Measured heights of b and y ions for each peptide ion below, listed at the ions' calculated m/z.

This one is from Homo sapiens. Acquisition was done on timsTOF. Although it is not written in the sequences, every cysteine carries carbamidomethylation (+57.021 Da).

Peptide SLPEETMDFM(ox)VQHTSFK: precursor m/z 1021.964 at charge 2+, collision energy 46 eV
294.181, 25 = y2
381.213, 44 = y3
482.261, 100 = y4
556.261, 57 = b5
619.320, 57 = y5
657.309, 55 = b6
1050.445, 30 = b9
1386.618, 26 = y11
1424.607, 49 = b12

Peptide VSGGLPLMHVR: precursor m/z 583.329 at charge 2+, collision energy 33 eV
244.129, 7 = b3
301.151, 15 = b4
411.246, 10 = y3
414.235, 7 = b5
511.287, 17 = b6
542.287, 19 = y4
655.371, 21 = y5
752.424, 100 = y6
755.412, 8 = b8
865.508, 8 = y7
892.471, 11 = b9
922.529, 5 = y8
979.551, 21 = y9
991.539, 5 = b10
1066.583, 12 = y10

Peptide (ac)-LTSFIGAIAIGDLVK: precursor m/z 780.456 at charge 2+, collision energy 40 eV
257.150, 100 = b2
344.182, 74 = b3
491.250, 95 = b4
531.314, 43 = y5
604.334, 38 = b5
644.398, 37 = y6
661.356, 88 = b6
715.435, 28 = y7
732.393, 23 = b7
828.519, 53 = y8
845.477, 49 = b8
899.556, 19 = y9
916.514, 43 = b9
956.578, 34 = y10
1069.662, 52 = y11
1216.730, 21 = y12
1303.762, 37 = y13
1404.810, 48 = y14

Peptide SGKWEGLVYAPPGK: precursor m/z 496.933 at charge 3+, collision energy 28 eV
235.142, 17 = y5(2+)
301.187, 47 = y3
323.153, 26 = b6(2+)
366.208, 6 = y7(2+)
398.240, 100 = y4
459.235, 19 = b4
469.277, 19 = y5
546.280, 21 = b10(2+)
632.340, 26 = y6
645.299, 8 = b6
731.409, 10 = y7
758.383, 26 = b7
857.452, 9 = b8

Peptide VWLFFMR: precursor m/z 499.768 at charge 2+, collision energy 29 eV
286.155, 21 = b2
306.159, 26 = y2
453.228, 33 = y3
600.296, 86 = y4
713.380, 100 = y5
899.460, 20 = y6

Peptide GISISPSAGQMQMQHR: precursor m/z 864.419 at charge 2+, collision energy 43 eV
258.145, 100 = b3
312.178, 74 = y2
458.261, 89 = b5
830.376, 41 = y6
1015.456, 33 = y8
1357.610, 32 = y12

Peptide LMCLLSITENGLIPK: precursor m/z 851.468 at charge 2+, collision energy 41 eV
244.166, 61 = y2
357.250, 33 = y3
405.162, 100 = b3
518.247, 35 = b4
527.355, 50 = y5
631.331, 32 = b5
718.363, 31 = b6
831.447, 23 = b7
932.494, 28 = b8
1071.604, 24 = y10
1458.770, 13 = b13